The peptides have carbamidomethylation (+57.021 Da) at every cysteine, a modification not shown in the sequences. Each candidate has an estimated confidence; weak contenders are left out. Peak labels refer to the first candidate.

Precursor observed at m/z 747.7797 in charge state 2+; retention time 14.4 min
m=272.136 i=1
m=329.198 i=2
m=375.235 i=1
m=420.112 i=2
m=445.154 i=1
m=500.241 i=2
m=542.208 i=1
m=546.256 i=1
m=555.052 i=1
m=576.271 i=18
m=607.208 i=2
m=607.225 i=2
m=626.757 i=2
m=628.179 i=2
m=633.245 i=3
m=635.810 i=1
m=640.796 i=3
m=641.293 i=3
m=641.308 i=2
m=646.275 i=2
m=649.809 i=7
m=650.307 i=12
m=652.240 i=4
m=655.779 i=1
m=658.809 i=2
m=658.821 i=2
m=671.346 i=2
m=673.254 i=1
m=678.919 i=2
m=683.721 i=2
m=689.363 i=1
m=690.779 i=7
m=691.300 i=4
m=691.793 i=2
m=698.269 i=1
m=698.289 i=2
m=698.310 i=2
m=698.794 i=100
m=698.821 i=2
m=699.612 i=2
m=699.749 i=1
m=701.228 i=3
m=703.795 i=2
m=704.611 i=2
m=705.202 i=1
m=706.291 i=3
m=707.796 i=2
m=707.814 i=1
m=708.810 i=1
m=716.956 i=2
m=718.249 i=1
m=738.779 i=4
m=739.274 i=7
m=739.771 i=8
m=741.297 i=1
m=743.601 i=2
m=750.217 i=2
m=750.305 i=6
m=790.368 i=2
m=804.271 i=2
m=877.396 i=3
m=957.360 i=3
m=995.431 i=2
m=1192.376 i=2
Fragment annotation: 272.14 -> b2, 576.27 -> y5, 607.23 -> b5-H3PO4, 641.29 -> y11-H3PO4^2, 691.30 -> y6, 698.79 -> precursor-H3PO4^2, 705.20 -> b5, 706.29 -> b6-H3PO4, 738.78 -> precursor-H2O^2, 739.27 -> precursor-NH3^2, 739.77 -> precursor-NH3^2 iso1, 790.37 -> y7, 804.27 -> b6, 957.36 -> y8, 1192.38 -> b10
Proposed sequence: DRS(+79.97)VS(+79.97)VDSGEQR
ID confidence: very strong
Other candidates: nothing close
Modified residues: phosphorylation on S3 and phosphorylation on S5; Theoretical neutral mass: 1493.5549 Da; Matched intensity: 59%

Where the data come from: The sample under study is from Homo sapiens. Proteogenomic study of adenocarcinoma of the esophagogastric junction (AEG), profiling the proteome and phosphoproteome of tumor tissues and paired normal adjacent tissues from 103 untreated patients. Tumor versus normal differences and proteomic subtypes of tumors were examined. For digestion, trypsin was used. Data acquired on autoflex.